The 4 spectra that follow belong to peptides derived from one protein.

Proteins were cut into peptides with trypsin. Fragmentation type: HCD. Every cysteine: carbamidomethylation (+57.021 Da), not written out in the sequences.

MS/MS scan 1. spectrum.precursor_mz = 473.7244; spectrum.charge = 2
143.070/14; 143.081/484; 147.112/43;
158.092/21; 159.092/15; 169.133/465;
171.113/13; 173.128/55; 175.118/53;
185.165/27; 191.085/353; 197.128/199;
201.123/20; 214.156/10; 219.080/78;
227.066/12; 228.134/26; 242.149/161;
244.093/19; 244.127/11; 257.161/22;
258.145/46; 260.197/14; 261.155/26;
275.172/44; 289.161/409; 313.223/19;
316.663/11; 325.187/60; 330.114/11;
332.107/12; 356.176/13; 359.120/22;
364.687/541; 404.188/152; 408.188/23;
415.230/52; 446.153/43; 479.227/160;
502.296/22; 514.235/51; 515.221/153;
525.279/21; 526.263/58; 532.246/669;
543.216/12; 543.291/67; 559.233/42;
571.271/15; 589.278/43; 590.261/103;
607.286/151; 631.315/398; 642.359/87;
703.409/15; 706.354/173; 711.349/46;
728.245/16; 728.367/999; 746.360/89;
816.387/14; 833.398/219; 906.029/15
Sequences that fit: {"SMPVQDGGR": 0.99}
Fragment annotation: 158.092 y(1)-NH3; 169.133 internal-PV-CO; 175.118 y(1); 191.085 a(2); 197.128 internal-PV; 219.080 b(2); 228.134 internal-VQ; 244.093 internal-QD; 289.161 y(3); 325.187 internal-PVQ; 356.176 y(7)-NH3++; 364.687 y(7)++; 404.188 y(4); 514.235 y(5)-H2O; 515.221 y(5)-NH3; 532.246 y(5); 631.315 y(6); 728.367 y(7)
Apparently also in the isolation window: AGLVQAM(+15.99)NK (2+), giving 147.112 y(1); 242.149 b(3); 261.155 y(2); 408.188 y(3); 479.227 y(4); 607.286 y(5); 706.354 y(6)

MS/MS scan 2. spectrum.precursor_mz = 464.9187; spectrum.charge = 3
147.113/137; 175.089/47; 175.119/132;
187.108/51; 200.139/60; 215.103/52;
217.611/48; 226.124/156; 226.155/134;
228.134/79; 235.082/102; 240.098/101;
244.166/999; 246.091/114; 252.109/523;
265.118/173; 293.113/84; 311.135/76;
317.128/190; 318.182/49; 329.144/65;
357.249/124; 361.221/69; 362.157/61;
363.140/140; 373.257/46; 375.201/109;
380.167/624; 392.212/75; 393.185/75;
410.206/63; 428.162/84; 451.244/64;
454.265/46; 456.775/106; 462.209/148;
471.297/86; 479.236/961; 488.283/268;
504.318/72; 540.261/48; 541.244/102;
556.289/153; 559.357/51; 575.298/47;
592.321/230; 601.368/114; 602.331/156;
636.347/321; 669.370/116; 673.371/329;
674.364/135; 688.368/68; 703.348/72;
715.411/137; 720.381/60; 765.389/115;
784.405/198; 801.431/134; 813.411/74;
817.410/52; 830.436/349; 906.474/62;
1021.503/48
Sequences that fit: {"NHQVLQAMNLPK": 0.99}
Fragment annotation: 147.113 y(1); 200.139 internal-QV-CO; 226.155 y(2)-H2O; 228.134 internal-QV; 235.082 b(2)-NH3; 244.166 y(2); 246.091 internal-MN; 252.109 b(2); 317.128 internal-AMN; 357.249 y(3); 362.157 b(3)-H2O; 363.140 b(3)-NH3; 380.167 b(3); 451.244 a(4); 454.265 y(4)-NH3; 462.209 b(4)-NH3; 471.297 y(4); 479.236 b(4); 575.298 b(10)++; 592.321 b(5); 602.331 y(5); 673.371 y(6); 703.348 b(6)-NH3; 720.381 b(6); 784.405 y(7)-NH3; 801.431 y(7)
Apparently also in the isolation window: VDNILAER (2+), giving 175.119 y(1); 215.103 b(2); 329.144 b(3); 375.201 y(3); 488.283 y(4); 601.368 y(5); 715.411 y(6); 830.436 y(7)

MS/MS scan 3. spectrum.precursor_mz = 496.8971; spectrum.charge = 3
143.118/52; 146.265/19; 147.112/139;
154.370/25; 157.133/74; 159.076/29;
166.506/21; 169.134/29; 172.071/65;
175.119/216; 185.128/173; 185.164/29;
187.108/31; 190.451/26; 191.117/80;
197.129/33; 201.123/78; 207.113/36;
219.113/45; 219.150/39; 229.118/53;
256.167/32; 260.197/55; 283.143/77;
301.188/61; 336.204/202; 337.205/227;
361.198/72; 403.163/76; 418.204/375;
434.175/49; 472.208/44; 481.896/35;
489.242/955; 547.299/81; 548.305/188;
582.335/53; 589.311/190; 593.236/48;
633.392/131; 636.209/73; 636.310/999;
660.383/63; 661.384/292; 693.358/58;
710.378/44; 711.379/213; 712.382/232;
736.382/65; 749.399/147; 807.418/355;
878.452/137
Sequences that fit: {"YFNGEELFANER": 0.99}
Fragment annotation: 172.071 internal-NG; 175.119 y(1); 191.117 internal-FA-CO; 219.113 internal-FA; 283.143 a(2); 418.204 y(3); 489.242 y(4); 593.236 b(5)-H2O; 636.310 y(5); 749.399 y(6)

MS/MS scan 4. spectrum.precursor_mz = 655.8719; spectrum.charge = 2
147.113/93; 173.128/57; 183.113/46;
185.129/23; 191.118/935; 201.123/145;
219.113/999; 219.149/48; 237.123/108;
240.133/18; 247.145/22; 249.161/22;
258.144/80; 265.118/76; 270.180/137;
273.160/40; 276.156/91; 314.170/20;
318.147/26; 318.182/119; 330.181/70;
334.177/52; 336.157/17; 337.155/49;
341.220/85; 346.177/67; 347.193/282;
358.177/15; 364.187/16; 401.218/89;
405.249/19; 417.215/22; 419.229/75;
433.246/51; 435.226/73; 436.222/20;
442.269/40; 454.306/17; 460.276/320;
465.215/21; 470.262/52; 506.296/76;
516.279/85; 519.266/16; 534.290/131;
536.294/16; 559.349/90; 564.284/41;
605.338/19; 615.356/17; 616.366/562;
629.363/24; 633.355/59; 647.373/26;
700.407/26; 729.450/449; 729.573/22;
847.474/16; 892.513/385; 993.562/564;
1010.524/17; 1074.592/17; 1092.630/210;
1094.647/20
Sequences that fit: {"AFVTYLGVIAEK": 0.99}
Fragment annotation: 147.113 y(1); 173.128 internal-VT-CO; 183.113 internal-VT-H2O; 185.129 internal-IA; 191.118 a(2); 201.123 internal-VT; 219.113 b(2); 219.149 internal-FV-CO; 237.123 internal-TY-CO; 247.145 internal-FV; 258.144 y(2)-H2O; 265.118 internal-TY; 270.180 internal-LGV; 276.156 y(2); 314.170 internal-IAE; 318.182 b(3); 334.177 internal-YLG; 341.220 internal-GVIA; 346.177 internal-VTY-H2O; 347.193 y(3); 364.187 internal-VTY; 401.218 b(4)-H2O; 419.229 b(4); 433.246 internal-YLGV; 435.226 internal-TYLG; 442.269 y(4)-H2O; 460.276 y(4); 559.349 y(5); 564.284 b(5)-H2O; 616.366 y(6); 729.450 y(7); 892.513 y(8); 993.562 y(9); 1092.630 y(10)

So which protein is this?
Cytochrome C biogenesis protein (B9G79_10845, A0A1Z3N992, Bdellovibrio bacteriovorus).

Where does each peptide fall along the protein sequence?
SMPVQDGGR (27-35), NHQVLQAMNLPK (85-96), YFNGEELFANER (100-111), AFVTYLGVIAEK (186-197).

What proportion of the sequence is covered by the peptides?
8% of the protein: 45 of 546 residues.